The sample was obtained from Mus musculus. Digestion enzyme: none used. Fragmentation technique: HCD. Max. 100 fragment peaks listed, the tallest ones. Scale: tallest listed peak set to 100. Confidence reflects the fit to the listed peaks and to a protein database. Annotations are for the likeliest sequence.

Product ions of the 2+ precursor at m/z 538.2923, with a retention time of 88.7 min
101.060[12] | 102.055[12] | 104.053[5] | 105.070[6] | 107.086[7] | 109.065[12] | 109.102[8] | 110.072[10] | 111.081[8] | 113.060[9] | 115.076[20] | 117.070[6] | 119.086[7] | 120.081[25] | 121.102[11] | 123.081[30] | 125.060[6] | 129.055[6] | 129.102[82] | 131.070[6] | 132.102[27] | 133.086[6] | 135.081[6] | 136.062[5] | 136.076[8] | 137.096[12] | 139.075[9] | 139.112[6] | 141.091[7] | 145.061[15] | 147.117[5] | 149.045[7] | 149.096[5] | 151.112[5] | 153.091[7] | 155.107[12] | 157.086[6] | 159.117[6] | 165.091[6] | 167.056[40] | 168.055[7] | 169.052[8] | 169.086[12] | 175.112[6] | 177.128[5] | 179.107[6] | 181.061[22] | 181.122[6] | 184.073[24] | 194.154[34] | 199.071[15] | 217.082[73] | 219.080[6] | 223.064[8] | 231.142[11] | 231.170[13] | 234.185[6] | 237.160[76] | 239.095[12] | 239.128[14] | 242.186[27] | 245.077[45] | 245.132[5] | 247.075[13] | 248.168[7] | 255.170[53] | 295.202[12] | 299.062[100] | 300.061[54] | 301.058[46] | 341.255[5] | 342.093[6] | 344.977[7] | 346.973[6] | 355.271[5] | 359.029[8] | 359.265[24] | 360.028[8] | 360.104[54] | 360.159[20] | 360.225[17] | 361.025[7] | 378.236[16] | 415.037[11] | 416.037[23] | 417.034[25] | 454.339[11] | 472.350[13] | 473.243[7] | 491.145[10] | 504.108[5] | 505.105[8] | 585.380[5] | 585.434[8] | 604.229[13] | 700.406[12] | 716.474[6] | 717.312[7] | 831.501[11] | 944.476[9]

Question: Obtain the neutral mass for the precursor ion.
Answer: Taking the proton mass 1.00728 off the m/z and then multiplying by 2 gives 1074.570 Da.

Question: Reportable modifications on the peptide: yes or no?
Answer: Nope.

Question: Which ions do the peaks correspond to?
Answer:
102.055 imm E
104.053 imm M
132.102 y1
217.082 a2
231.170 y2
245.077 b2
341.255 y3-18
342.093 b3-18
355.271 internal LLK
359.265 y3
360.104 b3
360.159 internal DML
454.339 y4-18
472.350 y4
473.243 internal DMLL
491.145 b4
585.434 y5
604.229 b5
716.474 y6
717.312 b6
831.501 y7
944.476 b8

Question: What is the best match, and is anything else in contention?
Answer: DEDMLLKVL
Confidence: secure
Other candidates: -

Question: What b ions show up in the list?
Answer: b2, b3, b4, b5, b6 and b8.

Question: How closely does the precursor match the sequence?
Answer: Theoretical m/z = 538.2888, thus error = +6.5 ppm.

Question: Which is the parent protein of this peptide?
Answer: Secretogranin-2 (Scg2, Q03517), residues 586 to 594.